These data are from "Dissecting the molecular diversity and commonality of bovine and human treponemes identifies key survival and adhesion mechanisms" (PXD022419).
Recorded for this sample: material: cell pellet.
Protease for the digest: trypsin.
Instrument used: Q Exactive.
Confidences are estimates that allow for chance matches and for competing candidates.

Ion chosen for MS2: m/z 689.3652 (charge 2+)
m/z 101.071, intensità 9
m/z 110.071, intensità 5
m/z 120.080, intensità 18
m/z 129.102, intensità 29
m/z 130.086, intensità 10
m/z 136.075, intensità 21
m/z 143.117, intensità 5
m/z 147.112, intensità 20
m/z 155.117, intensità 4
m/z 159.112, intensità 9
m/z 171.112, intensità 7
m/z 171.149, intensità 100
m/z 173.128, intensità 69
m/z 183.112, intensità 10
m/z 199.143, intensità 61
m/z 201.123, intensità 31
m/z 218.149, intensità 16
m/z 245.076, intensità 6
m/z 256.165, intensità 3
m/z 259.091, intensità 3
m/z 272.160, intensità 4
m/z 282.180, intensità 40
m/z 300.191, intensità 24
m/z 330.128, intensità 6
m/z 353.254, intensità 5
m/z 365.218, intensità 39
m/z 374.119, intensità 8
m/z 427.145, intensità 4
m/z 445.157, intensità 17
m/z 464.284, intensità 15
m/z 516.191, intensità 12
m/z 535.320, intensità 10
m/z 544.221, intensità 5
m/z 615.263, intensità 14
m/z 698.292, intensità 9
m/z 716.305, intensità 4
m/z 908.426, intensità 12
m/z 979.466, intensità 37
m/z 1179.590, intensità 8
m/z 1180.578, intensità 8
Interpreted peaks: 147.112 y1; 218.149 y2; 365.218 y3; 464.284 y4; 535.320 y5; 908.426 y8; 979.466 y9; 1179.590 y11; 199.143 b2; 300.191 b3; 129.102 y1-H2O; 130.086 y1-NH3; 201.123 y2-NH3; 282.180 b3-H2O; 171.149 a2; 143.117 internal-VA-CO; 171.112 internal-VA; 245.076 internal-DE; 259.091 internal-EE; 272.160 internal-TVA; 330.128 internal-EEA; 374.119 internal-DEE; 445.157 internal-ADEE; 120.080 Imm-F
Best match: VVTVADEEAVFAK
Estimated confidence: high, 99%
PTMs: none
Molecular formula: C62H100N14O21
Calculated monoisotopic mass: 1376.7187 Da
Explained intensity: 73%
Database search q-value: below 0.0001
Observed mass: 1376.716 Da